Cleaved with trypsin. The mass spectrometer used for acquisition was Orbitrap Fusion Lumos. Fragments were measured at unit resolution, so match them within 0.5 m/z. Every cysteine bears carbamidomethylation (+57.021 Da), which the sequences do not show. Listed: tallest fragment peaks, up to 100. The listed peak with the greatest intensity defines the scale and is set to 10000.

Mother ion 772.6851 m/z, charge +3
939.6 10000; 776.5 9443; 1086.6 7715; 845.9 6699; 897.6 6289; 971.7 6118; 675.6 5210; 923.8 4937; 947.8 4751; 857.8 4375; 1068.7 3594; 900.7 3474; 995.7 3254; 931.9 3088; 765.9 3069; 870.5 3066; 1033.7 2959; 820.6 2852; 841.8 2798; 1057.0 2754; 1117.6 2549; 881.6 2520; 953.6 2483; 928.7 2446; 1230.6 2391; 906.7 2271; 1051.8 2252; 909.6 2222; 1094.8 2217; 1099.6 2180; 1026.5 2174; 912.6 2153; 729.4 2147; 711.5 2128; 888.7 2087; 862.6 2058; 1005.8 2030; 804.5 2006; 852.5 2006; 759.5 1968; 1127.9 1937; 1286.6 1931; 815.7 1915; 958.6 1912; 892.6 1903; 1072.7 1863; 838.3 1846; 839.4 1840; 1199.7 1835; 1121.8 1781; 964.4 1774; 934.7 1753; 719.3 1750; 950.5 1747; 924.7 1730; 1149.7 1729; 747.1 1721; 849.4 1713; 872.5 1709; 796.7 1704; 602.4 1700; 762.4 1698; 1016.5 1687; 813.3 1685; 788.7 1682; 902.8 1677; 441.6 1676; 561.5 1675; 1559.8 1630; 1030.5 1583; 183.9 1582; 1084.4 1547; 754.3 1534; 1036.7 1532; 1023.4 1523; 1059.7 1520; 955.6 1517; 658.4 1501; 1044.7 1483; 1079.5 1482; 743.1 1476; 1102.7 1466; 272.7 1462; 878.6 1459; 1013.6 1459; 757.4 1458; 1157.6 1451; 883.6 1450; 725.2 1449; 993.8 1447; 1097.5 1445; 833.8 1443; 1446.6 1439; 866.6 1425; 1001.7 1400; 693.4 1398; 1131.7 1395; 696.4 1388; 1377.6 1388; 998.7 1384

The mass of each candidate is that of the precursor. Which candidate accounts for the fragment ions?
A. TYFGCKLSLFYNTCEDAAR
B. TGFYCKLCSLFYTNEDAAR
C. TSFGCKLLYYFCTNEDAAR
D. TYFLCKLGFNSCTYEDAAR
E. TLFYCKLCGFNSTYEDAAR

Option B.

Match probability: 0.99
Ion assignments:
561.5	y5
776.5	y7
939.6	y8
1086.6	y9
1199.7	y10
1286.6	y11
1559.8	y13
1079.5	y17++
757.4	b6
870.5	b7
1030.5	b8
1117.6	b9
1230.6	b10
1377.6	b11
878.6	b14++
852.5	b7-H2O
729.4	a6